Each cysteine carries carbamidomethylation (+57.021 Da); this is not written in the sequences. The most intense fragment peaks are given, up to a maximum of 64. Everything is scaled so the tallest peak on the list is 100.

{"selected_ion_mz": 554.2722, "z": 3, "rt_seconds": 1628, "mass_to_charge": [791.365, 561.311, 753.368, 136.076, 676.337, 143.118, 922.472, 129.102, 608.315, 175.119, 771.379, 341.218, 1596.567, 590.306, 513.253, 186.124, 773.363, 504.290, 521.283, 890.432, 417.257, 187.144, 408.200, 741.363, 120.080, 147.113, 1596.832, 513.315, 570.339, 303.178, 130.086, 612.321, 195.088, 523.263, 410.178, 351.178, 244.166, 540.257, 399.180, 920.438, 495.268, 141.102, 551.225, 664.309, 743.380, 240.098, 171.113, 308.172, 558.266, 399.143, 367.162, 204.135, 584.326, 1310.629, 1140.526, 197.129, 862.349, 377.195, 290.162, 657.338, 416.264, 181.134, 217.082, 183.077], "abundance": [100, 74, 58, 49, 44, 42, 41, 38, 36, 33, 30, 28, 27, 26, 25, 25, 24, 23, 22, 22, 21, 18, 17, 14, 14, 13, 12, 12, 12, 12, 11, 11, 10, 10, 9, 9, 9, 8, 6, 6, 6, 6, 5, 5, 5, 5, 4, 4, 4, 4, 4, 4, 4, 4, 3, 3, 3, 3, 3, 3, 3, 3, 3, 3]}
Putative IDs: {"QRNNVEFSEESPPK": 0.99}
Elemental formula: C70H109N21O26
Precursor error: +5.7 ppm
Bonds covered: 7 of 13
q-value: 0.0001
Observed mass: 1659.795 Da
Residues whose order the peaks leave open: Q1-N4, S8-S11
Peak assignments: 129.102 y1-H2O, 341.218 y3, 513.253 b4, 773.363 y7, 741.363 b6, 120.080 Imm-F, 147.113 y1, 130.086 y1-NH3, 612.321 b5, 244.166 y2, 920.438 y8, 171.113 y3 2+, 584.326 a5

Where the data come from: Source species: Schistosoma mansoni. Sample conditions: material: esophageal fragment; time: adult, 45 days after mouse infection. Digested with trypsin.